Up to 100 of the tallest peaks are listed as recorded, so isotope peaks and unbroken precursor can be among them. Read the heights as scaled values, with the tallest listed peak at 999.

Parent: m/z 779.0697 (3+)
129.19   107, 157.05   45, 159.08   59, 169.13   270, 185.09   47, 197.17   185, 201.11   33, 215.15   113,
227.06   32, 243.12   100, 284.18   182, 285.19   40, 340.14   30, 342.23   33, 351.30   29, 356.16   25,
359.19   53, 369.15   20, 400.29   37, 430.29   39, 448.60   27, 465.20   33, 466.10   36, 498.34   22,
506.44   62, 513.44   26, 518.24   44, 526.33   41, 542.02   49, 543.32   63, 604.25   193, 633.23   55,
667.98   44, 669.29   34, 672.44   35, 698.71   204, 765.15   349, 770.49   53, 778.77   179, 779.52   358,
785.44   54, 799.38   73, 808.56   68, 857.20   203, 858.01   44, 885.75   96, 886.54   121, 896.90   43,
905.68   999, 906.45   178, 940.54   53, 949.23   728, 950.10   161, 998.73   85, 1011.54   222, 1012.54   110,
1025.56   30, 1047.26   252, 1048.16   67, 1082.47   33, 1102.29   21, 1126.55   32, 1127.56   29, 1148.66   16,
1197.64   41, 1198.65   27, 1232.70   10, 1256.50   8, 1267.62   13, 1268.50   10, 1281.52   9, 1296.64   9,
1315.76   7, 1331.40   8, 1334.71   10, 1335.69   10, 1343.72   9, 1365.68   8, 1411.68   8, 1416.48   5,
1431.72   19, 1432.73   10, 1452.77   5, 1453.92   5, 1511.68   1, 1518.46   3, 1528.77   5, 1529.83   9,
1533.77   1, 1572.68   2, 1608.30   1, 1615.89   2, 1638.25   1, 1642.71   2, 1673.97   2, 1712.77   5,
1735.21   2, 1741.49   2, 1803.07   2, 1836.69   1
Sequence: LEPVSPPSPPHADPELELAPSR, 0.99
Modifications: none
Molecular formula: C104H163N27O34
Taxon: Mus musculus
Measured neutral mass: 2334.187 Da
Residues the ladder does not order: L1-E2, P14-E15, P20-R22
Identified fragments:
359.19 → y3
430.29 → y4
543.32 → y5
672.44 → y6
785.44 → y7
1011.54 → y9
506.44 → y9(2+)
1126.55 → y10
1197.64 → y11
1334.71 → y12
667.98 → y12(2+)
1431.72 → y13
1528.77 → y14
765.15 → y14(2+)
808.56 → y15(2+)
857.20 → y16(2+)
905.68 → y17(2+)
604.25 → y17(3+)
949.23 → y18(2+)
633.23 → y18(3+)
998.73 → y19(2+)
1047.26 → y20(2+)
698.71 → y20(3+)
243.12 → b2
340.14 → b3
157.05 → y1-18
342.23 → y3-17
799.38 → y15-18(2+)
886.54 → b9-18
215.15 → a2
498.34 → a5
1012.54 → y9 iso1
1127.56 → y10 iso1
1198.65 → y11 iso1
1432.73 → y13 iso1

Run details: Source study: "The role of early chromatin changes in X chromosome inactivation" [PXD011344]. The material is from Mus musculus. The protease used was trypsin. Instrument: Orbitrap Fusion (fragmentation by HCD). Fragment masses are of low resolution, good to about 0.5 m/z.